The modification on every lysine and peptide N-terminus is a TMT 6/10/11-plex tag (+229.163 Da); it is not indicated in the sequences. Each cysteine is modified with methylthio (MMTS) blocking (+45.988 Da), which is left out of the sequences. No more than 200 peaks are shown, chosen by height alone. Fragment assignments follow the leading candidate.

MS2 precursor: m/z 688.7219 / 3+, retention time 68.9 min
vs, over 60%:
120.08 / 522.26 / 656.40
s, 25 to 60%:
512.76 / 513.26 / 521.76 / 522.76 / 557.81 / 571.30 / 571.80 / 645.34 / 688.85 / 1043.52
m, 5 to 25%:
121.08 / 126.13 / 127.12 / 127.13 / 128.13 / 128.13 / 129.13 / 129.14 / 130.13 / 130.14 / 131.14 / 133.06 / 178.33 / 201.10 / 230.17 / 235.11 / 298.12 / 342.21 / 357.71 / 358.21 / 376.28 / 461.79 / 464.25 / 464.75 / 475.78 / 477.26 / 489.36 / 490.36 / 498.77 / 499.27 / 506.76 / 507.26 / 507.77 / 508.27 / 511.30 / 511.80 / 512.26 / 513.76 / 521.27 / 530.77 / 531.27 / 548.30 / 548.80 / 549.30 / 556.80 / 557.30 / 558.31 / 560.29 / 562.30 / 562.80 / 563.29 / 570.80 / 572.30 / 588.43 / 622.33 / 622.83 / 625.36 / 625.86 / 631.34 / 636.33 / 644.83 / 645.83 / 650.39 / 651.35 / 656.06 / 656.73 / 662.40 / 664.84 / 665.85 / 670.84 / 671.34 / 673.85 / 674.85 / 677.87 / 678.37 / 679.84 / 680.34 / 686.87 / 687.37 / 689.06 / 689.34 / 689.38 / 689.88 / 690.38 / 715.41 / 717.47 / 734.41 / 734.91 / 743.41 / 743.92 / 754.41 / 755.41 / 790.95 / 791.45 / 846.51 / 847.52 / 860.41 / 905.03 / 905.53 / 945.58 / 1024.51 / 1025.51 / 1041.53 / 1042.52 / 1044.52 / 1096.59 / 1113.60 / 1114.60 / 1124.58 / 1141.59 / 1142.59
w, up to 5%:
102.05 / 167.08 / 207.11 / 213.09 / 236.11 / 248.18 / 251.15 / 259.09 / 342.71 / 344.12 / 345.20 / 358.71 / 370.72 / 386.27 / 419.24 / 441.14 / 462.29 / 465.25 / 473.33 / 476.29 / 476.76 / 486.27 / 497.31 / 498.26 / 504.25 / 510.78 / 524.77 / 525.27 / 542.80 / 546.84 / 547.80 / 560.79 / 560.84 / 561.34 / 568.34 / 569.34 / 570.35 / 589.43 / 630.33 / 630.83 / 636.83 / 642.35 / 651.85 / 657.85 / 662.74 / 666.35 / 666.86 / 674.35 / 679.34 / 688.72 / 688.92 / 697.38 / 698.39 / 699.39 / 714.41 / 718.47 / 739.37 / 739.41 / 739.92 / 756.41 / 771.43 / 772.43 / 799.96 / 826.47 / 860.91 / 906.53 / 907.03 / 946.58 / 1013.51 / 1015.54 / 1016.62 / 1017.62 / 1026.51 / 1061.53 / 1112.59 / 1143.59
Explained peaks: 102.05 immonium E, 126.13 tag reporter, 127.12 tag reporter, 127.13 tag reporter, 128.13 tag reporter, 128.13 tag reporter, 129.13 tag reporter, 129.14 tag reporter, 130.13 tag reporter, 130.14 tag reporter, 131.14 tag reporter, 230.17 cleaved tag, 251.15 b2(2+), 342.21 b4-98(2+), 342.71 b4-98(2+) 13C, 345.20 b1, 370.72 b5-98(2+), 376.28 y1, 419.24 b6-98(2+), 475.78 b7-98(2+), 476.29 b7-98(2+) 13C, 489.36 y2, 490.36 y2 13C, 511.30 b8-98(2+), 511.80 b8-98(2+) 13C, 524.77 b7(2+), 525.27 b7(2+) 13C, 560.29 b8(2+), 560.79 b8(2+) 13C, 560.84 b9-98(2+), 561.34 b9-98(2+) 13C, 588.43 y3, 589.43 y3 13C, 625.36 b10-98(2+), 625.86 b10-98(2+) 13C, 656.06 parent-98(3+), 688.72 parent(3+), 717.47 y4, 718.47 y4 13C, 739.41 b12-98(2+), 739.92 b12-98(2+) 13C, 846.51 y5, 847.52 y5 13C, 945.58 y6, 946.58 y6 13C, 1016.62 y7, 1017.62 y7 13C
What it could be:
1. DRLS[Phospho]GPLAVEEVLK | 90%
Modified residues: phosphorylation on S4; Elemental formula: C83[13C]8H157N20[15N]2O29P; Theoretical neutral mass: 2063.1434 Da; Precursor mass error: +0.3 ppm; Backbone bonds with an ion: 9 of 13; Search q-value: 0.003; Measured neutral mass: 2063.144 Da

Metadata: This sample is of Mus musculus origin. Sample details: strain: C57BL/6J; material: quadriceps muscle; extract: TiO2 phosphopeptide enrichment (acetyl-lysine flow-through); sex: male; mixed groups: young, aged, aged + Corylin, pooled reference. Proteolysis was carried out with trypsin. The data come from Orbitrap Fusion Lumos.